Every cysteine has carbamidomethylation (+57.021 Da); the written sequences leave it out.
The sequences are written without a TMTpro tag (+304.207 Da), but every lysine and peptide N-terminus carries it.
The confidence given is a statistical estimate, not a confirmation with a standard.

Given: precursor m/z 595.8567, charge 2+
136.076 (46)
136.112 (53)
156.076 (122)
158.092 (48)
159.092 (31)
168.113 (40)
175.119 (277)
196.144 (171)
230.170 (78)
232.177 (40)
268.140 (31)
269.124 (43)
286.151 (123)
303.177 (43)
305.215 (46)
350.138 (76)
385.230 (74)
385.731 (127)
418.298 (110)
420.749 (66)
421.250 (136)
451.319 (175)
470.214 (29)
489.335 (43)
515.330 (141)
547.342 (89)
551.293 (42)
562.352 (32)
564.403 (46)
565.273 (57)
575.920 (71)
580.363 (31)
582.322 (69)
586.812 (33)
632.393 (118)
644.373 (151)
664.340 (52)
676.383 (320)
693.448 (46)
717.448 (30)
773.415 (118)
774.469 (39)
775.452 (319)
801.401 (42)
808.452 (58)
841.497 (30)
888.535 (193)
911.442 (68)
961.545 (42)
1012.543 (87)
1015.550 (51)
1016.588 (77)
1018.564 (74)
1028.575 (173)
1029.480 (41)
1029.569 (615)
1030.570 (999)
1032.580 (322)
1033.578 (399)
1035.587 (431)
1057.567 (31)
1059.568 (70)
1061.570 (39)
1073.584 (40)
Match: IEEVIQR
Certainty: 50%
Also possible: IEEVLQR (50%)
Labelled peaks (first sequence): 175.12 (y(1)), 303.18 (y(2)), 515.33 (y(4)), 644.37 (y(5)), 773.42 (y(6)), 418.30 (b(1)), 547.34 (b(2)), 676.38 (b(3)), 775.45 (b(4)), 888.54 (b(5)), 1016.59 (b(6)), 158.09 (y(1)-NH3), 286.15 (y(2)-NH3), 305.22 (intact tag)

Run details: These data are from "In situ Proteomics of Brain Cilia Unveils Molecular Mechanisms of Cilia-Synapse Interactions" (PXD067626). This one is from Mus musculus. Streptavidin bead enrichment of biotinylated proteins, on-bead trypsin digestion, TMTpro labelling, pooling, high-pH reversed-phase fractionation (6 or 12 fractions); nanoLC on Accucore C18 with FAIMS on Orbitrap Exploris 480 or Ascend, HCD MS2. Recorded for this sample: extract: streptavidin-enriched biotinylated proteins; fraction: fraction 3. Cleavage enzyme: trypsin. The fragmentation method was HCD.